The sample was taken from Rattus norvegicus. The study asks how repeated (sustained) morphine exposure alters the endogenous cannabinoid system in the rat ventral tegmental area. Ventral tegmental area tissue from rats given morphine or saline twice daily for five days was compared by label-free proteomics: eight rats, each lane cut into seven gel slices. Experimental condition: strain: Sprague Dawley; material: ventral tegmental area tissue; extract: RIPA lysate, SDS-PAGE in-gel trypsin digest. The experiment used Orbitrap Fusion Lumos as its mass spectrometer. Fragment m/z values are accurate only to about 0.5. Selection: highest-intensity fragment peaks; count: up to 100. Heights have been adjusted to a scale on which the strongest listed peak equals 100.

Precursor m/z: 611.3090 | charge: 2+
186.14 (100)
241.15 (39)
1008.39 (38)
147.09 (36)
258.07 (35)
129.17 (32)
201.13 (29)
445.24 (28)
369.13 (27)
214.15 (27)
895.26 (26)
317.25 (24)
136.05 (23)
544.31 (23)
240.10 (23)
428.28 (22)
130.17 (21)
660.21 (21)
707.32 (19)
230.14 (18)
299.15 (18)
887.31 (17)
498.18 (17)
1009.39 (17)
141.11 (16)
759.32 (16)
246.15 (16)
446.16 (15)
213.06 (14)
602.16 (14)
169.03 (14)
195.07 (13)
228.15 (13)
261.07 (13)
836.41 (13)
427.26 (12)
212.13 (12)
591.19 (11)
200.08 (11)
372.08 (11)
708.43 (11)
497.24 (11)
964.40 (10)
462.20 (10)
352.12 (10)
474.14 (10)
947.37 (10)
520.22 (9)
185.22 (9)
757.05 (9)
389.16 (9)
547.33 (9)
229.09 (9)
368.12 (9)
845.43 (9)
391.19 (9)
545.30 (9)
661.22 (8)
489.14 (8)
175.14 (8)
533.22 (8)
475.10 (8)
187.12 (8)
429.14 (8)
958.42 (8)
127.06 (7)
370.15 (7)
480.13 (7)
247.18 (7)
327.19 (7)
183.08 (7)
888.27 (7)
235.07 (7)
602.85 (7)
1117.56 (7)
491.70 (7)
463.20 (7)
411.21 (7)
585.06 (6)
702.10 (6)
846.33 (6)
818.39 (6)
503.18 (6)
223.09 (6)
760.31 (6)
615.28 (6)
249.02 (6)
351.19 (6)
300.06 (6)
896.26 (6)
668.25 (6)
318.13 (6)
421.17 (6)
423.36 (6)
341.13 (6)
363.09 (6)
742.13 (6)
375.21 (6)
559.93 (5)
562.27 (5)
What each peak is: 147.09: y1+, 258.07: b4++, 129.17: y1-H2O+, 369.13: b3-NH3+, 317.25: y2+, 240.10: b2-NH3+, 428.28: y3-H2O+, 299.15: y2-H2O+, 887.31: b7-H2O+, 759.32: b6-NH3+, 602.16: prec-H2O++, 836.41: y6+, 497.24: b4-NH3+, 547.33: y8++, 368.12: b3-H2O+, 370.15: b3-NH3+ isotope, 818.39: y6-H2O+, 760.31: b6-NH3+ isotope
Best match: QQEKFDEK[+42.0106]K
Conf.: 75%
Close rivals: QEQKFDEK[+42.0106]K [25%]
Two adjacent residues could be the other way round.